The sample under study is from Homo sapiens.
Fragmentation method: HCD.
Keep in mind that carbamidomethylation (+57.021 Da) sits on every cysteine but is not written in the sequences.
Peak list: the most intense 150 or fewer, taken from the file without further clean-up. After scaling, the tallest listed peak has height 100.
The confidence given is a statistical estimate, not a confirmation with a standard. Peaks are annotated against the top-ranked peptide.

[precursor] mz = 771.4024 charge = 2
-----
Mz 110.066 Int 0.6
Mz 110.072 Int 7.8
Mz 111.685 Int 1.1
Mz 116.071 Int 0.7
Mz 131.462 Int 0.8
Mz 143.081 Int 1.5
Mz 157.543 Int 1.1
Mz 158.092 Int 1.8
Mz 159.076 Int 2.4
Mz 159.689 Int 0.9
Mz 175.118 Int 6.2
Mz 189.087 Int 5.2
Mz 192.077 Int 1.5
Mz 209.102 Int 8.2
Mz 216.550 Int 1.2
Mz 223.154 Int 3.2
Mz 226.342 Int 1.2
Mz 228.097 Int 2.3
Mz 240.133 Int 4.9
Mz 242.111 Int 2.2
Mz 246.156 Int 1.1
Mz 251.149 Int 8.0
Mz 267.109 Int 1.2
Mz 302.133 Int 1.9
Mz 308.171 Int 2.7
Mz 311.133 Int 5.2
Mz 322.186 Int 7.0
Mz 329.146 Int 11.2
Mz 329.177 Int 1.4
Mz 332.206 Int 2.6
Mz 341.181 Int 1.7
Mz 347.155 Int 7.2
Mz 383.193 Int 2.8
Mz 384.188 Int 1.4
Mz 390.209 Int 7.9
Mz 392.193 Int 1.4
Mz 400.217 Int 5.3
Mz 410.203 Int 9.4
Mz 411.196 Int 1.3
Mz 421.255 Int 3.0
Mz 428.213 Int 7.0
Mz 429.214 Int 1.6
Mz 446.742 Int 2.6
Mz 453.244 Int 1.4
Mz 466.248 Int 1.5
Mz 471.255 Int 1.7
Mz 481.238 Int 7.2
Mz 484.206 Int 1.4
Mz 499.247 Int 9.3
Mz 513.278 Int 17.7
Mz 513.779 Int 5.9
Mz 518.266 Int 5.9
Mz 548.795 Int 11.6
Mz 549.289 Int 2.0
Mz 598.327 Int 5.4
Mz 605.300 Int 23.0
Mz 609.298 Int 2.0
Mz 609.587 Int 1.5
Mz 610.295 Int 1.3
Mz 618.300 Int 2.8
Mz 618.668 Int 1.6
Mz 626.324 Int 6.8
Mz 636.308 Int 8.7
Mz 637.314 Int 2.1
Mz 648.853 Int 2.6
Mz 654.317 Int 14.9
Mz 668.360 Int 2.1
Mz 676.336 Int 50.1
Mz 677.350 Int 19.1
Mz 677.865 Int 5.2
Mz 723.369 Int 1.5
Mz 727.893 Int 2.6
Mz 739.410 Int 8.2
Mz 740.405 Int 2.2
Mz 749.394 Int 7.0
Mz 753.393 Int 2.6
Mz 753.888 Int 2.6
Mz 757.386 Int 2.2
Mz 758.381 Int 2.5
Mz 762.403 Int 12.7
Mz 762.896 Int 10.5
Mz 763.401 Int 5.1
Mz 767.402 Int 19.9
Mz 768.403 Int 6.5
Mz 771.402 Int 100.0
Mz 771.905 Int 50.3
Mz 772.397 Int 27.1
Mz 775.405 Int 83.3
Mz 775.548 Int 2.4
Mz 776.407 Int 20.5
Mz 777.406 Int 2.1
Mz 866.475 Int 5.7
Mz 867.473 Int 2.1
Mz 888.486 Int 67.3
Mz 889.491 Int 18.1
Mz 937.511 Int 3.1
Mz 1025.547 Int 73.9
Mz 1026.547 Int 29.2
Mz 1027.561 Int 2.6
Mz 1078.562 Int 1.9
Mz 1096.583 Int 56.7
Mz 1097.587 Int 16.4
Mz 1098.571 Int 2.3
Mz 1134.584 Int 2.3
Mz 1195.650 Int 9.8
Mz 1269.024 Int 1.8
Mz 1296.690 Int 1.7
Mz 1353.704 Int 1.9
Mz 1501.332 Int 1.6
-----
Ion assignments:
175.118	y1 +R
246.156	y2 +A
390.209	y4 +GS
518.266	y5 +Q
605.300	y6 +S
676.336	y7 +A
775.405	y8 +V
888.486	y9 +L
1025.547	y10 +H
513.278	y10 2+
1096.583	y11 +A
548.795	y11 2+
1195.650	y12 +V
598.327	y12 2+
1296.690	y13 +T
648.853	y13 2+
727.893	y15 2+ +TG
189.087	b2 +ST
347.155	b4 +GT
654.317	b7 +VAH
767.402	b8 +L
866.475	b9 +V
937.511	b10 +A
158.092	y1-NH3
757.386	y8-H2O
758.381	y8-NH3
668.360	y14-H2O 2+
228.097	b3-H2O
329.146	b4-H2O
428.213	b5-H2O
499.247	b6-H2O
636.308	b7-H2O
749.394	b8-H2O
1134.584	b12-H2O
626.324	a7
739.410	a8
762.403	precursor-H2O 2+
771.402	precursor 2+
159.076	internal TG
209.102	internal AH
223.154	internal HL-CO
251.149	internal HL
308.171	internal VAH
322.186	internal AHL
421.255	internal VAHL
110.072	Imm-H
429.214	b5-H2O 13C
513.779	y10 2+ 13C
637.314	b7-H2O 13C
768.403	b8 13C
771.905	precursor 2+ 13C
776.407	y8 13C
777.406	y8 13C2
867.473	b9 13C
889.491	y9 13C
1026.547	y10 13C
1097.587	y11 13C
Putative peptide: STGTVAHLVASQGSAR
ID confidence: high, 99%
Modifications: none | Calculated mass: 1540.7958 Da | Mass error: -3.6 ppm | Matched intensity: 83% | Protein: Homeodomain-interacting protein kinase 2 (HIPK2, Q9H2X6) | Location: 1113-1128 | Measured neutral mass: 1540.790 Da